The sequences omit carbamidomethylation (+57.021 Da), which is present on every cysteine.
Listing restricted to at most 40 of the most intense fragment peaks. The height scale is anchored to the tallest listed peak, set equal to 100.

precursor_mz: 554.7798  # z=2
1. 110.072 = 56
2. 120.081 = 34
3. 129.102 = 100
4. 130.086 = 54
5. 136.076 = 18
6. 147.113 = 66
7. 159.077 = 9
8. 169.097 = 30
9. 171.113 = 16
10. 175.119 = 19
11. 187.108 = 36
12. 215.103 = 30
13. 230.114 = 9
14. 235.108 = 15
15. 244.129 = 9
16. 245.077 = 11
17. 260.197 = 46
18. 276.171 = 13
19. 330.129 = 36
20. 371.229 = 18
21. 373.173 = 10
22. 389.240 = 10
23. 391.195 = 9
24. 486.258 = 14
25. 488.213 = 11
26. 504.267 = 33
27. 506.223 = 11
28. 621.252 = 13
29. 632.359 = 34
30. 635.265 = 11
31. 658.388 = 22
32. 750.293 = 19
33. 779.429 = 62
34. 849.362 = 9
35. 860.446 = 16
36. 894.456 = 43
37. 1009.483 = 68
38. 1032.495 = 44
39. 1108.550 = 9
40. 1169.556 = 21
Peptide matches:
- VDDFKDELK, 99%
Modifications: none | Chemical formula: C49H77N11O18 | Calculated mass: 1107.5448 Da | Mass error: +0.2 ppm | Cleavages seen: 8 of 8 | Protein: Prefoldin subunit 4 (LOC126910662, A0A2H1VXB2) | Residues the ladder does not order: none
Fragment annotation:
y1	147.113
y2	260.197
y3	389.240
y4	504.267
y5	632.359
y6	779.429
y7	894.456
y8	1009.483
b2	215.103
b3	330.129
b7	849.362
y1-H2O	129.102
y1-NH3	130.086
y3-H2O	371.229
y4-H2O	486.258
a2	187.108
precursor	1108.550
KD internal	244.129
DE internal	245.077
FK internal	276.171
KDE internal	373.173
DFK internal	391.195
DDFK internal	506.223
immonium F	120.081

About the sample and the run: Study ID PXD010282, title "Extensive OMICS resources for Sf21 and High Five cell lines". Species listed for the study: Spodoptera frugiperda and Trichoplusia ni. Recorded for this sample: strain: Sf21; material: cells; extract: tryptic peptides, high pH reversed-phase prefractionated; method: MaxQuant Andromeda peak list, HCD FTMS. Proteins were digested with trypsin. Where isotope peaks gave a fragment's charge, it was converted to its singly charged m/z.